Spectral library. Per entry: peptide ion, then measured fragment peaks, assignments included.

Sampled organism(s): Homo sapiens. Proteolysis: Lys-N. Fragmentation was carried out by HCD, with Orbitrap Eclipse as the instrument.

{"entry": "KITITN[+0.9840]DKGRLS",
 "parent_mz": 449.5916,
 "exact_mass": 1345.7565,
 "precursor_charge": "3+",
 "peak_list": [[129.102, 1.000], [187.144, 0.674, "IT-CO internal"], [891.450, 0.673, "y8"], [553.294, 0.452, "y10²⁺"], [790.401, 0.450, "y7"], [338.192, 0.437, "y6²⁺"], [432.256, 0.420, "y4"], [446.229, 0.386, "y8²⁺"], [215.138, 0.323, "IT internal"], [675.374, 0.310, "y6"], [560.350, 0.278, "y5"], [197.164, 0.232], [395.705, 0.172, "y7²⁺"], [609.837, 0.171, "y11²⁺"], [502.771, 0.134, "y9²⁺"], [443.916, 0.122, "parent-NH3³⁺"], [280.679, 0.109, "y5²⁺"], [1004.537, 0.107, "y9"], [544.291, 0.103, "y10-H2O²⁺"], [873.439, 0.082, "y8-H2O"], [272.165, 0.078, "y5-NH3²⁺"], [600.834, 0.067, "y11-H2O²⁺"], [437.222, 0.065, "y8-H2O²⁺"], [672.388, 0.060, "b6"], [310.212, 0.057], [214.190, 0.056, "a2"], [225.160, 0.055, "b2-NH3"], [456.317, 0.054, "b4"], [120.081, 0.052], [773.380, 0.048, "y7-NH3"], [224.175, 0.046, "b2-H2O"], [197.128, 0.046, "IT-H2O internal"], [242.186, 0.043, "b2"], [772.393, 0.043, "y7-H2O"], [229.032, 0.039], [329.680, 0.038, "y6-NH3²⁺"], [1105.601, 0.037], [438.242, 0.036], [655.363, 0.036, "b6-NH3"], [226.119, 0.035], [428.322, 0.035, "a4"], [326.206, 0.033, "b3-NH3"], [329.186, 0.032, "y6-H2O²⁺"], [316.187, 0.032, "TIT internal"], [285.671, 0.031], [493.767, 0.031, "y9-H2O²⁺"], [474.226, 0.031], [787.412, 0.030, "b7"], [136.076, 0.030], [142.123, 0.029], [437.912, 0.027], [343.233, 0.027, "b3"], [332.108, 0.026, "TN[+0.9840]D internal"], [658.353, 0.026, "y6-NH3"], [185.129, 0.024], [439.290, 0.023, "b4-NH3"], [558.283, 0.022], [330.170, 0.021], [431.215, 0.021, "TITN[+0.9840] internal"], [217.081, 0.020, "TN[+0.9840] internal"], [187.165, 0.020], [891.221, 0.020], [694.417, 0.020], [543.321, 0.020, "y5-NH3"]]}
Chance of being right: 99%